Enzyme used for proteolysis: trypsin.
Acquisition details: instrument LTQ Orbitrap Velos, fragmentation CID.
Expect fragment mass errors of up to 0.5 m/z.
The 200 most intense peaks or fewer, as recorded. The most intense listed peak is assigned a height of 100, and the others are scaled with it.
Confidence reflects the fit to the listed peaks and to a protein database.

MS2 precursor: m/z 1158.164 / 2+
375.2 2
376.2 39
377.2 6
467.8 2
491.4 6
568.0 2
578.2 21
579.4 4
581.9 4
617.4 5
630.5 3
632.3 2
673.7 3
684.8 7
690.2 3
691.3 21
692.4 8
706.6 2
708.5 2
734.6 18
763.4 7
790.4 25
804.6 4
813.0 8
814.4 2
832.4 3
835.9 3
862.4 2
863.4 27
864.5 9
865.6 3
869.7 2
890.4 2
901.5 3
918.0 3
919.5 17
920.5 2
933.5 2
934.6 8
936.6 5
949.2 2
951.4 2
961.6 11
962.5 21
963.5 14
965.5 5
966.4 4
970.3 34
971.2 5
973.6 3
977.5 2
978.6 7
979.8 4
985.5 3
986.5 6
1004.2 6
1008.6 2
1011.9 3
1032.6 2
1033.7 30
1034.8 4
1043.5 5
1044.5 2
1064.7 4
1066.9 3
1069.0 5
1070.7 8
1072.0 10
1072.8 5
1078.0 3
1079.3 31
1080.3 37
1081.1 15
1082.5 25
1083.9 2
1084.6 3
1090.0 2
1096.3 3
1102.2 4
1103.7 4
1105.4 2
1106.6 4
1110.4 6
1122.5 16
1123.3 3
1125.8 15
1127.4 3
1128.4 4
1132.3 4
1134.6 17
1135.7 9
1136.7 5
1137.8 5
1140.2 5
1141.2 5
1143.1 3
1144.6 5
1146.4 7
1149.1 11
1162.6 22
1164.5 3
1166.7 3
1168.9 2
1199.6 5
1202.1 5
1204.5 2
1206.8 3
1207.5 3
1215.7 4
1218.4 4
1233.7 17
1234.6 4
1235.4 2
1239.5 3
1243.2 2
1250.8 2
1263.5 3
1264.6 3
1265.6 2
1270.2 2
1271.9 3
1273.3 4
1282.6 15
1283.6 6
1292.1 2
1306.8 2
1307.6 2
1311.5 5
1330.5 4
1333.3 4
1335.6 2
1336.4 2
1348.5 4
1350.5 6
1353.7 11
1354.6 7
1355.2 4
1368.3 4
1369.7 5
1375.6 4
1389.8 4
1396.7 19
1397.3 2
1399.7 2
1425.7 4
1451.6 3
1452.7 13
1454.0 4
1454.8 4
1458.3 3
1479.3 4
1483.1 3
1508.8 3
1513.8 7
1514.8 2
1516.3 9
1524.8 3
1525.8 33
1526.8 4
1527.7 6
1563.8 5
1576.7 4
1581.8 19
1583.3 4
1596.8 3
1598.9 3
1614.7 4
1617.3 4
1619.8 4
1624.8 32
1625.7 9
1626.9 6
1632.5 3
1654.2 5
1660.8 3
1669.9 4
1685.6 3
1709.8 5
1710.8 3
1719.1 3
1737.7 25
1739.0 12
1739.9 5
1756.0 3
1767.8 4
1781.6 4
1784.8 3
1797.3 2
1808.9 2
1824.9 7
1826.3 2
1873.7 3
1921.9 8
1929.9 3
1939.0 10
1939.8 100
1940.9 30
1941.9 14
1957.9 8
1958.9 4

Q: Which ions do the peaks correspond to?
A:
376.2: y1
578.2: y3
579.4: y3 isotope
691.3: y4
692.4: y4 isotope
734.6: b2
790.4: y5
813.0: b10++
863.4: b3
864.5: b3 isotope
919.5: y6
920.5: y6 isotope
934.6: a4
962.5: b4
963.5: b4 isotope
970.3: y13++ or b13++
1033.7: b5
1034.8: b5 isotope
1082.5: y7
1134.6: a6
1144.6: b6-H2O
1149.1: p-H2O++
1162.6: b6
1215.7: b7-H2O
1233.7: b7
1234.6: b7 isotope
1264.6: y9-H2O
1282.6: y9
1283.6: y9 isotope
1353.7: y10
1354.6: y10 isotope
1396.7: b8
1452.7: y11
1508.8: b9-NH3
1525.8: b9
1526.8: b9 isotope
1563.8: y12-H2O
1581.8: y12
1624.8: b10
1625.7: b10 isotope
1824.9: b12
1939.0: y13
1939.8: b13
1940.9: b13 isotope

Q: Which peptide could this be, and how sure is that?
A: (+229.16)-FK(+229.16)EVAEAYEVLSDK(+229.16) (prob. 0.99)

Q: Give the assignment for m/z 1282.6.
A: m/z 1282.6: y9, the last 9 residues (EAYEVLSDK), charge 1+.

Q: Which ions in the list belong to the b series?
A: b2, b3, b4, b5, b6, b7, b8, b9, b10, b12 and b13.

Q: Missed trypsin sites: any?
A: Cleavage was missed after K2, for a total of 1.

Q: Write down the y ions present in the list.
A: y1, y3, y4, y5, y6, y7, y9, y10, y11, y12 and y13.